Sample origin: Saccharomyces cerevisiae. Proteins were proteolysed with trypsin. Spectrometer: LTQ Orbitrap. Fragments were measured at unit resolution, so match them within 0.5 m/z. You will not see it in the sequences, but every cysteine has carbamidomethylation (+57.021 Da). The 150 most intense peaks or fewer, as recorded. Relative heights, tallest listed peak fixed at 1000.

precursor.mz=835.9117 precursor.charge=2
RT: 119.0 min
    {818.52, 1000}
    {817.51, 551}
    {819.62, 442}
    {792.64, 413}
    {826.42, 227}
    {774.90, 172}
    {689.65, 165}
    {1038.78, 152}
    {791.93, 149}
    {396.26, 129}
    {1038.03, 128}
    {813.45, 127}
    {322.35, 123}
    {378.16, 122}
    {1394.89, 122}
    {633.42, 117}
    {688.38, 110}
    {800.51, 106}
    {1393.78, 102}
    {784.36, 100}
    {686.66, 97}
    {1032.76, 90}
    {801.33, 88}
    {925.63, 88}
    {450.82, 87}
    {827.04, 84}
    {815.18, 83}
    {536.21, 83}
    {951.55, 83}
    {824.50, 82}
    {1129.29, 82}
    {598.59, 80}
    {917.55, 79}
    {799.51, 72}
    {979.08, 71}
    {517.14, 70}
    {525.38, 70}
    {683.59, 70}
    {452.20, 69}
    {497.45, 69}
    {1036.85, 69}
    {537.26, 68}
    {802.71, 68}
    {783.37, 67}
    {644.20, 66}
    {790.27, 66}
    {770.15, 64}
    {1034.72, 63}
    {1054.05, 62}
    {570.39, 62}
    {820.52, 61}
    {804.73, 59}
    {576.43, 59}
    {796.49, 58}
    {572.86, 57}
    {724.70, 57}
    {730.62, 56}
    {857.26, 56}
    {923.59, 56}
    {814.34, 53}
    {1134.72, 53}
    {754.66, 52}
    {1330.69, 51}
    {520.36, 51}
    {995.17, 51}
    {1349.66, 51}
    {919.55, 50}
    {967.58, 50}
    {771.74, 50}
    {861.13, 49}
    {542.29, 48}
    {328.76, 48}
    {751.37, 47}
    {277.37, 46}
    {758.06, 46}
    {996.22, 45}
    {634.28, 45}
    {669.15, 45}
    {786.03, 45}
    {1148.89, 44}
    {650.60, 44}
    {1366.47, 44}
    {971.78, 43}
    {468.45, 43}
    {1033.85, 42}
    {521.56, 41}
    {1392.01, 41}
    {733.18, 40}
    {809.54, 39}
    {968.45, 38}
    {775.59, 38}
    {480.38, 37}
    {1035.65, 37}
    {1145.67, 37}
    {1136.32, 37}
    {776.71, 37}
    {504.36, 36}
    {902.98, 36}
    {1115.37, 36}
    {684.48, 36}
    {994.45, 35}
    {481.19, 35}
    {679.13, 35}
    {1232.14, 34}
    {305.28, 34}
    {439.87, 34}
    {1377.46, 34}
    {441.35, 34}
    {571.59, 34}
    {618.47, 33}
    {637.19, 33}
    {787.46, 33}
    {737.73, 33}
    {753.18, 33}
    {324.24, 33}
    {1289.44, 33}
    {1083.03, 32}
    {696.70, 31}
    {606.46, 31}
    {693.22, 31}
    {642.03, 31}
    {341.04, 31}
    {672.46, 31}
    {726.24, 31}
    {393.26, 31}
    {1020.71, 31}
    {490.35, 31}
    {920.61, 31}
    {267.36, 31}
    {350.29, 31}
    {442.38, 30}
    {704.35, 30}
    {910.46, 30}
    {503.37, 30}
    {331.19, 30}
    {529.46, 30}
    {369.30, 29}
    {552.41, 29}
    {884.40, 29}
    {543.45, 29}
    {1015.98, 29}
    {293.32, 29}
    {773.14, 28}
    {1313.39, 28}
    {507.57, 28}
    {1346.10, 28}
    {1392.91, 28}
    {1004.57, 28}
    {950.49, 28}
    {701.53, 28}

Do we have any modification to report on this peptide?
Yes, a heavy SILAC label on R13.

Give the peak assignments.
277.37 b2 | 503.37 b4-NH3 | 520.36 b4 | 633.42 b5 | 634.28 b5 13C | 689.65 y5 | 817.51 b7-H2O | 818.52 b7-NH3 | 819.62 b7-NH3 13C | 827.04 p-H2O++ | 923.59 y7 | 1020.71 y8-H2O | 1038.78 y8 | 1394.89 y11

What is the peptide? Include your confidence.
FENELDSFFTLFR[+6.0201] (90%)